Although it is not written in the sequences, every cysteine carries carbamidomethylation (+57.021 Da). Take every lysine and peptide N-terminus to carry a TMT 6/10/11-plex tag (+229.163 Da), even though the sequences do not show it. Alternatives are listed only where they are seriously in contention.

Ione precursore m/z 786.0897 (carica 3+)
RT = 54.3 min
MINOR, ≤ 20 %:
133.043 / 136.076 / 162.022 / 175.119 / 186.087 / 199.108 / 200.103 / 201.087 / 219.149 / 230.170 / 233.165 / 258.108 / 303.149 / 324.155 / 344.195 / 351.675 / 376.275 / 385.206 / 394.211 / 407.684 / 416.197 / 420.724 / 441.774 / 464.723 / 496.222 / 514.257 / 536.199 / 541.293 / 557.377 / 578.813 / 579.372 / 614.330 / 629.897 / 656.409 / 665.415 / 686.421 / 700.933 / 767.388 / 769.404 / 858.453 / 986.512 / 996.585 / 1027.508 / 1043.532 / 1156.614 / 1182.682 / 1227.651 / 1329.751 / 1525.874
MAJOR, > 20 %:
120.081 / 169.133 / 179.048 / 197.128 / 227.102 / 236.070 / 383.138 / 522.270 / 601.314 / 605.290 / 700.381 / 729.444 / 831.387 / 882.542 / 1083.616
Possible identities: {"GM(ox)GNPEPVFVSNPVEVLGLR": "99%"}
Modifications: oxidation on M2
Theoretical neutral mass: 2355.2460 Da
Error: +0.6 ppm
Protein match: Single-stranded-DNA-specific exonuclease RecJ (recJ, A0A6P1ZB21)
Location: 492-511
Protein's organism: Oceanidesulfovibrio marinus
Observed mass: 2355.247 Da
Specificity: one end was not made by the enzyme
Labelled peaks: 120.081 -> immonium F, 175.119 -> y1, 230.170 -> tag ion, 324.155 -> PEP internal, 344.195 -> PVF internal, 441.774 -> y8++, 541.293 -> b4-CH4SO, 557.377 -> y5, 605.290 -> b4, 686.421 -> y6, 767.388 -> b6-CH4SO, 831.387 -> b6, 882.542 -> y8, 996.585 -> y9, 1027.508 -> b8, 1083.616 -> y10, 1182.682 -> y11, 1329.751 -> y12, 1525.874 -> y14

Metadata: Taxonomy: Oceanidesulfovibrio marinus. Sample conditions: run type: fraction series; strain: CS1; material: cells. Proteins were digested with trypsin. Fragmentation by HCD; spectra measured on Q Exactive Plus.